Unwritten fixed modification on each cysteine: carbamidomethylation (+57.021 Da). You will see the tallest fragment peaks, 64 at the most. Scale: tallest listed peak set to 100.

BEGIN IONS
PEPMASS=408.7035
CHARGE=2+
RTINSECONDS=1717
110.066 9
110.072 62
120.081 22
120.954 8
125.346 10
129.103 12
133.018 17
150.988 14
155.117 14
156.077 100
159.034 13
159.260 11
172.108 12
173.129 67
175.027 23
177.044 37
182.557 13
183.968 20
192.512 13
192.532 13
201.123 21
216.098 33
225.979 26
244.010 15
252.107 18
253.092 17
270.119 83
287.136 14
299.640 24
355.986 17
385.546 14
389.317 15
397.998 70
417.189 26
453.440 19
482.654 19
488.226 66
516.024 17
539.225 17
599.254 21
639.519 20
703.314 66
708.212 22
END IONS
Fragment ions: 110.072 (H immonium), 120.081 (F immonium), 156.077 (y1), 173.129 (a2), 201.123 (b2), 216.098 (internal SQ), 252.107 (y2-H2O), 253.092 (y2-NH3), 270.119 (y2), 287.136 (internal SQA), 417.189 (y3), 488.226 (y4), 599.254 (y5-NH3), 703.314 (y6)
Sequence: LSQAFNH
Probability correct: 99%
Formula: C36H53N11O11; Precursor error: -0.2 ppm; Bond coverage: 6 of 6; From protein: Geranylgeranyl pyrophosphate synthase (GGPS1, O95749); Protein positions: 31-37; Observed mass: 815.392 Da

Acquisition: The sample material stems from Homo sapiens. Ions fragmented via HCD.